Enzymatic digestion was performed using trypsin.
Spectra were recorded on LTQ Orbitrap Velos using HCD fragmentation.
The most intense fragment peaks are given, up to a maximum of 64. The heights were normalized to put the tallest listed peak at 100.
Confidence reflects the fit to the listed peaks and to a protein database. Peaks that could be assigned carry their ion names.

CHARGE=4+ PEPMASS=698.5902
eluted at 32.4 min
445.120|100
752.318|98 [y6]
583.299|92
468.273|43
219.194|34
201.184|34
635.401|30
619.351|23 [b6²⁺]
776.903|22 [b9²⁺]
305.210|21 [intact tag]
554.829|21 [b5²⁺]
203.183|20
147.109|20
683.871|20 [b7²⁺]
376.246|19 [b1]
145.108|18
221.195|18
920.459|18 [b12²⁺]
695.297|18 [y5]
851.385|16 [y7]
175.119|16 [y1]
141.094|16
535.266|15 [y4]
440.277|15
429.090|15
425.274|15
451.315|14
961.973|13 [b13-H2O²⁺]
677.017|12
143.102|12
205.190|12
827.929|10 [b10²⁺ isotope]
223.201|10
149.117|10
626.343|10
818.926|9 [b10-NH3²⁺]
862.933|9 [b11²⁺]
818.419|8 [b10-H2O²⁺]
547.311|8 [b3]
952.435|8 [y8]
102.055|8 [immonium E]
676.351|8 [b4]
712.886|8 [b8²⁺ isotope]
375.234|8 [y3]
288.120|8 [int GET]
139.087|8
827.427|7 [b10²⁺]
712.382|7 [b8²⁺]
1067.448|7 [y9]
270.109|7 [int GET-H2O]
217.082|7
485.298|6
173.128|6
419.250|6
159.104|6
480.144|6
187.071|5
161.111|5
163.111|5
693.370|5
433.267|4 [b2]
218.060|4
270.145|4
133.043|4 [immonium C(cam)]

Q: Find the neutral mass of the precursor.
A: Neutral mass = 4 × (m/z − 1.00728) = 2790.332 Da.

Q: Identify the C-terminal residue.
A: It is arginine (R).

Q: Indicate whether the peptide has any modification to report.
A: Yes - an iTRAQ 8-plex tag on the N-terminus, an iTRAQ 8-plex tag on K5, carbamidomethylation on C16 and carbamidomethylation on C17.

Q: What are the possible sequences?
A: (itraq8)-AGNEK(itraq8)EEGETADTVGC(cam)C(cam)SLR
P(correct): 0.99

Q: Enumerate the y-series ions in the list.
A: y1, y3, y4, y5, y6, y7, y8 and y9.

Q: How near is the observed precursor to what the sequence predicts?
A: The calculated m/z is 698.5916, so the error is -2.0 ppm.

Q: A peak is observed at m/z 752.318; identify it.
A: The peak at m/z 752.318 comes from y6, that is, the last 6 residues (GCCSLR), charge 1+.